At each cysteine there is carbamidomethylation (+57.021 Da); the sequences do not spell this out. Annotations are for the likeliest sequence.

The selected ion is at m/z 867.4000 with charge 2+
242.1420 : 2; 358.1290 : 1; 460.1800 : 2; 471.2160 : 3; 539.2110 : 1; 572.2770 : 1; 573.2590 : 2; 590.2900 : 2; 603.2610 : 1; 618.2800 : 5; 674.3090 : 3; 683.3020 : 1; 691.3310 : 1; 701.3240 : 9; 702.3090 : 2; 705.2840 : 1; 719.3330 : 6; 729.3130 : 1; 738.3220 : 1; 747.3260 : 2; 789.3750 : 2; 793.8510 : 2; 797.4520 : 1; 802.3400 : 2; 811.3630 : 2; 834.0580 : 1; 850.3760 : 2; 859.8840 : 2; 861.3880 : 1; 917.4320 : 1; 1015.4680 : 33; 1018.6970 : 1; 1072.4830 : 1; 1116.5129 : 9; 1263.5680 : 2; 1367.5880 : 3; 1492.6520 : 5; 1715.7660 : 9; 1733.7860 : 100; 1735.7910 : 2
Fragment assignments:
  789.3750 y6+
  1015.4680 y8+ +PE
  1116.5129 y9+ +T
  1263.5680 y10+ +F
  1492.6520 y12+ +ND
  471.2160 b4+
  618.2800 b5+ +F
  719.3330 b6+ +T
  738.3220 y12-NH3++
  802.3400 y13-NH3++
  701.3240 b6-H2O+
  702.3090 b6-NH3+
  590.2900 a5+
  1733.7860 prec+
Leading candidate: IQNDFTPEEEDQIR - 90%
Modified residues: none; Molecular formula: C73H112N20O29; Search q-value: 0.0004

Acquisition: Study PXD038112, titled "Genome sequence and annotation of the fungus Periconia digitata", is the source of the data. The biological material was derived from Periconia digitata. Sample conditions: strain: Y3 (CNCM I-4278); material: mycelium. Proteins were cut into peptides with trypsin. Note that the instrument was timsTOF Pro.